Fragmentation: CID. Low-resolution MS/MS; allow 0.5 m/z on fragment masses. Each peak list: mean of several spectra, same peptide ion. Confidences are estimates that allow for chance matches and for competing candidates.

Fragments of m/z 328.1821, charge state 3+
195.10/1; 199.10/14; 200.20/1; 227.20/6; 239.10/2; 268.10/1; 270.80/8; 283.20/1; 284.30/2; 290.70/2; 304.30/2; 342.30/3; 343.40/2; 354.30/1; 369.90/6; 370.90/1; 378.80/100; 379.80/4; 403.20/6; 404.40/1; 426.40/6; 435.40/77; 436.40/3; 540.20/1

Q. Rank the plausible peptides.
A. ILDTHVER (99%)

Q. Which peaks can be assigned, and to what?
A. 199.10 -> a2, 227.20 -> b2, 270.80 -> y4^2, 342.30 -> b3, 369.90 -> y6-H2O^2, 378.80 -> y6^2, 403.20 -> y3, 404.40 -> y3 iso1, 426.40 -> y7-H2O^2, 435.40 -> y7^2

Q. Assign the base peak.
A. m/z 378.80 is y6^2: the last 6 residues (DTHVER), charge 2+.